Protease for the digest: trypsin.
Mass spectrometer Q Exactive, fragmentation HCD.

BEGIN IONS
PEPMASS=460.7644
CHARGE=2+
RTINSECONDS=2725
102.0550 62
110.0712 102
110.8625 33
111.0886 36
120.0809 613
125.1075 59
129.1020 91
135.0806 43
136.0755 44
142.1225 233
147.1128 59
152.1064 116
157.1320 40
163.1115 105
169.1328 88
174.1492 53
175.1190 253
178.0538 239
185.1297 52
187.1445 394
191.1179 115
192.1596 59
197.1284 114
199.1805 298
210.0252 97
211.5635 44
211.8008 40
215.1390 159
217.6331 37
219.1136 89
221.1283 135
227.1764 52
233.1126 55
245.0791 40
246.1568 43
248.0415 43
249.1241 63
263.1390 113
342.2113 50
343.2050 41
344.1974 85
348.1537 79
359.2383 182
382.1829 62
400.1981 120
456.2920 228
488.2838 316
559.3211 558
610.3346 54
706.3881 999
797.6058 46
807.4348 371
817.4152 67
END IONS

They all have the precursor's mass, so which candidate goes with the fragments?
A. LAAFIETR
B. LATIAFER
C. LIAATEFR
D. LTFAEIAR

It is D, LTFAEIAR. Counting the matched b and y ions gives 3 for A, 3 for B, 3 for C and 8 for D.

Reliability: almost certain
Assignments: 102.0550 imm(E), 120.0809 imm(F), 157.1320 int IA-CO, 175.1190 y1, 185.1297 int IA, 187.1445 a2, 191.1179 int FA-CO, 197.1284 b2-H2O, 215.1390 b2, 219.1136 int FA, 221.1283 int TF-CO, 246.1568 y2, 249.1241 int TF, 342.2113 y3-NH3, 344.1974 b3-H2O, 348.1537 int FAE, 359.2383 y3, 488.2838 y4, 559.3211 y5, 706.3881 y6, 807.4348 y7